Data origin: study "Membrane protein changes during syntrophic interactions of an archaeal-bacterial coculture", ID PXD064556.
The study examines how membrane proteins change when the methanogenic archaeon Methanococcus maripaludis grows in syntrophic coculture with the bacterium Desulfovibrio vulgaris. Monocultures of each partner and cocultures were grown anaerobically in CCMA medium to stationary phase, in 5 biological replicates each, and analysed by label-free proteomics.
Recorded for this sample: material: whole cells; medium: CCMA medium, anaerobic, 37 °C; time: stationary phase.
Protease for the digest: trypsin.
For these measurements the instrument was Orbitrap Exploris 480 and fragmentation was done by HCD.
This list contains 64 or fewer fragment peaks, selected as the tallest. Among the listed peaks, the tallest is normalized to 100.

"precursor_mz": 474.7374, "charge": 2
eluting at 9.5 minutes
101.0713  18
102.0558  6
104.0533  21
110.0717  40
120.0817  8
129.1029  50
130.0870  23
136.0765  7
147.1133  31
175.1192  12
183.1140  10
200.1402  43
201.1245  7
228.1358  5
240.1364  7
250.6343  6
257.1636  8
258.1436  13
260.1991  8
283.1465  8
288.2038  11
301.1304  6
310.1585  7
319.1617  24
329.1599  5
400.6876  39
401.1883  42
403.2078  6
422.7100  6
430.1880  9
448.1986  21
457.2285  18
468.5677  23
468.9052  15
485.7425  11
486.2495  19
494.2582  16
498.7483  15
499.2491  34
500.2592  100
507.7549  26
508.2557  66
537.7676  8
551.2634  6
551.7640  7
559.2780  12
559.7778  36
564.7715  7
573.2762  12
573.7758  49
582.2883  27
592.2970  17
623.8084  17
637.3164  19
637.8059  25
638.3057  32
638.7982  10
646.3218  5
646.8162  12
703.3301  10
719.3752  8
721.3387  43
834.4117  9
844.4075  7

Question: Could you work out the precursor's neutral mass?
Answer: A neutral mass of 947.460 Da follows from (m/z − 1.00728) × 2.

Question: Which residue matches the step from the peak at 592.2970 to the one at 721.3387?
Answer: The interval measures 129.0417 and matches glutamate (E), residue mass 129.0426.

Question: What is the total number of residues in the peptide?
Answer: Its length is 9 residues.

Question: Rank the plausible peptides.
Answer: {"NIESDATAK": "very strong"}

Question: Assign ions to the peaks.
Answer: {"imm(E)": 102.0558, "y1-18": 129.1029, "y1-17": 130.0870, "y1": 147.1133, "a2": 200.1402, "y2-17": 201.1245, "b2": 228.1358, "y6": 592.2970, "y7-18": 703.3301, "y7": 721.3387}
Apparently also in the isolation window: FYHPGNGR (2+), giving y1 175.1192, y4 403.2078, b3 448.1986, y5 500.2592, y6 637.3164